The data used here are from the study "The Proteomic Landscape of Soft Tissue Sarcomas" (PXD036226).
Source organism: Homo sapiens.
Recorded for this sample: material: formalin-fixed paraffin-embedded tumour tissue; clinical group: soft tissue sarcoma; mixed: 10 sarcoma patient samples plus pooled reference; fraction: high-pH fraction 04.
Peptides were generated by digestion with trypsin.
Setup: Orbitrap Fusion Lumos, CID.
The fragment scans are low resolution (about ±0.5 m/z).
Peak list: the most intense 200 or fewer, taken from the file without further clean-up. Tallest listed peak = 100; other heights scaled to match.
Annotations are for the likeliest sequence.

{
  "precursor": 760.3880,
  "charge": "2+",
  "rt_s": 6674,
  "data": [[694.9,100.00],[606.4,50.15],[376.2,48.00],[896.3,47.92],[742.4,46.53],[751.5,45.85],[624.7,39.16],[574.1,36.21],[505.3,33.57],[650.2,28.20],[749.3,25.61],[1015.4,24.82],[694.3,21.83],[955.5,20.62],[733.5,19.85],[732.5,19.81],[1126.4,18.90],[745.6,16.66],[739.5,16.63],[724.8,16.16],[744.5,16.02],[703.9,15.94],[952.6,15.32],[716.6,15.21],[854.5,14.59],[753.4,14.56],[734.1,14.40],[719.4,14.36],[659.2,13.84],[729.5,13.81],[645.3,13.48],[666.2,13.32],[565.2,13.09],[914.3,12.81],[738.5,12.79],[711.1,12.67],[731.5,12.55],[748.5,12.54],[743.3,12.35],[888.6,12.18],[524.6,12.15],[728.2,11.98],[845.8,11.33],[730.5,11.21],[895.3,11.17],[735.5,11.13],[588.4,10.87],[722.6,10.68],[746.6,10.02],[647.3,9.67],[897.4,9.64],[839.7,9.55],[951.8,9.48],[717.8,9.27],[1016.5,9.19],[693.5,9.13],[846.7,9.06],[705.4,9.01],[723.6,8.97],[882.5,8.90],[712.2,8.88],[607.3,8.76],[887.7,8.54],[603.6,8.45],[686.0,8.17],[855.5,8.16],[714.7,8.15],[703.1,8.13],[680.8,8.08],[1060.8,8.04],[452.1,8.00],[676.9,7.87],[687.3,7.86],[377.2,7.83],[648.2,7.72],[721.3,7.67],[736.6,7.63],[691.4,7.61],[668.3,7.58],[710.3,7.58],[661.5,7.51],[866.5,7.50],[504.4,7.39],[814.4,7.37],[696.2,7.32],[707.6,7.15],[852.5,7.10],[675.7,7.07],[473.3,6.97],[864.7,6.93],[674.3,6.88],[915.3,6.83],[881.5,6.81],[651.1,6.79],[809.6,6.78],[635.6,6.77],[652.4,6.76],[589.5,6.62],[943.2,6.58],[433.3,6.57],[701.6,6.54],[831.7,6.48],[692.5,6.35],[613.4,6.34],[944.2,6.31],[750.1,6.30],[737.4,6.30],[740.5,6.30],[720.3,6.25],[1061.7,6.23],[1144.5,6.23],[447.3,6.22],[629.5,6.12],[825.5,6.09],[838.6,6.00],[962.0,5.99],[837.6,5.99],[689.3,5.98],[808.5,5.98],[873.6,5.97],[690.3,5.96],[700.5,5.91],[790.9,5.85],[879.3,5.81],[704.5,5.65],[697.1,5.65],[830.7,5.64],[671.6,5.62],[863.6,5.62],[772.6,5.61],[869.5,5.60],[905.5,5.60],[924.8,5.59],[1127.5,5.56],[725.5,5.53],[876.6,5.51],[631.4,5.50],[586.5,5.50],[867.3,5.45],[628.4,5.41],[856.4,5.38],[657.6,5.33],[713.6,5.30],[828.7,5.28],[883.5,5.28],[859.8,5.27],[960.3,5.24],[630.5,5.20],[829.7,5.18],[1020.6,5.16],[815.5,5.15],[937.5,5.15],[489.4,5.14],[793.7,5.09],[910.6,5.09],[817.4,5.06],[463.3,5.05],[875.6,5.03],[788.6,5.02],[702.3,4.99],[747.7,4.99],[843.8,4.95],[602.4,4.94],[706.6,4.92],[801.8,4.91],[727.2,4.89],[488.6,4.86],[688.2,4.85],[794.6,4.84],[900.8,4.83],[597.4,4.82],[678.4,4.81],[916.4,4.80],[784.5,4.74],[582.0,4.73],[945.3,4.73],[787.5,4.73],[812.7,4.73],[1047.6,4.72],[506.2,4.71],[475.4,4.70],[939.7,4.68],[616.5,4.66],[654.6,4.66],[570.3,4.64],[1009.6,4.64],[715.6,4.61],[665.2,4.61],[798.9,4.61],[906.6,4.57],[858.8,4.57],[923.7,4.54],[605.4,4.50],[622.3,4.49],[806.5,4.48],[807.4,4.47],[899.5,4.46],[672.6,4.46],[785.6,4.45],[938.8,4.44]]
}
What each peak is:
ion	m/z
y1	376.2
y1 isotope	377.2
b3	452.1
y2	505.3
y2 isotope	506.2
b4	565.2
y3	606.4
y3 isotope	607.3
b5	666.2
b6-H2O	749.3
parent-H2O 2+	751.5
y4	753.4
y5	854.5
y5 isotope	855.5
b7-H2O	896.3
b7-H2O isotope	897.4
b7	914.3
b7 isotope	915.3
y6	955.5
b8	1015.4
b8 isotope	1016.5
b9-H2O	1126.4
b9-H2O isotope	1127.5
b9	1144.5
First choice: [+42.0106]-MDYLTTFTEK[+229.1629]
Confidence: high, 99%
Molecular formula: C66[13C]4H107N12[15N]O22S
Theoretical neutral mass: 1518.7479 Da
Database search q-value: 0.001